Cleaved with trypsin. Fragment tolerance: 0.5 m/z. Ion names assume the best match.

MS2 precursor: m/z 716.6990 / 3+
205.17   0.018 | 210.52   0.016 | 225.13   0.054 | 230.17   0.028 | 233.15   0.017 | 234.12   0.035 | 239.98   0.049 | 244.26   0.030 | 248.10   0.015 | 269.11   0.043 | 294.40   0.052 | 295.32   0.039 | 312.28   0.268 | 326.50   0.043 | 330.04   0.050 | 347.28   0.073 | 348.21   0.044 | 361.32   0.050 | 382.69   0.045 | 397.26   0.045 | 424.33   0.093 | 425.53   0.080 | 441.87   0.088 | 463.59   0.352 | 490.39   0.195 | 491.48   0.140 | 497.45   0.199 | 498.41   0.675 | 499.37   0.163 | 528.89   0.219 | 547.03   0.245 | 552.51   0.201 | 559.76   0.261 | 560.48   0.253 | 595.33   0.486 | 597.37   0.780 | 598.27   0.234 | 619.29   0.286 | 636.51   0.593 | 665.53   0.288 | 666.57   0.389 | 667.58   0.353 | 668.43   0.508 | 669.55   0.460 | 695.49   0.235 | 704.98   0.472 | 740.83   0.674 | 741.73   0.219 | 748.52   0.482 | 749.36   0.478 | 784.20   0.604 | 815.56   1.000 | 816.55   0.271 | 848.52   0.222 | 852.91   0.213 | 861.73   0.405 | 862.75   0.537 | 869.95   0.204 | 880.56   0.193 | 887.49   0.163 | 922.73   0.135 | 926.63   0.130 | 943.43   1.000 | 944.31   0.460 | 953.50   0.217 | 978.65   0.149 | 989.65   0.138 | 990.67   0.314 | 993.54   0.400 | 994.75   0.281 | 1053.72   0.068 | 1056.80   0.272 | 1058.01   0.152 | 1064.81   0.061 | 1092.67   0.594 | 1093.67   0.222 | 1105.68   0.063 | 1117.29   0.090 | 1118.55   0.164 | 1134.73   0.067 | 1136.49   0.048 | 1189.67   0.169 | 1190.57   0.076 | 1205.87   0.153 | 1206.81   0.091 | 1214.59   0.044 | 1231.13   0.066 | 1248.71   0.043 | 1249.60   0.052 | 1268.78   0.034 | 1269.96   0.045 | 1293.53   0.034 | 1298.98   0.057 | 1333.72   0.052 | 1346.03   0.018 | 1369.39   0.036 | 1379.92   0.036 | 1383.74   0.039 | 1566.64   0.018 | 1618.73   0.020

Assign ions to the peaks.
y2 +HR = 312.28; y4 +GE = 498.41; y5 +V = 597.37; y6 +A = 668.43; y7 +F = 815.56; y8 +Q = 943.43; y9 +I = 1056.80; y9^2+ = 528.89; y15^2+ = 784.20; y16^2+ +H = 852.91; y18^2+ +DS = 953.50; b10 = 993.54; b10^2+ = 497.45; b11 +V = 1092.67; b11^2+ = 547.03; b13 +IQ = 1333.72; y3-NH3 = 424.33; y8-NH3 = 926.63; b2-H2O = 225.13; b7-H2O = 748.52; b19-H2O^2+ = 978.65; y14^2+ or b14^2+ = 740.83; y4 isotope = 499.37; y5 isotope = 598.27; y7 isotope = 816.55; y8 isotope = 944.31; b11 isotope = 1093.67

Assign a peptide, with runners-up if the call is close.
IEDSHSPGVAVIQFAVGEHR 0.99

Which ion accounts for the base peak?
m/z 815.56 represents y7, namely the last 7 residues (FAVGEHR), charge 1+.

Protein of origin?
Ataxin-1 (ATXN1, P54253), residues 618 to 637.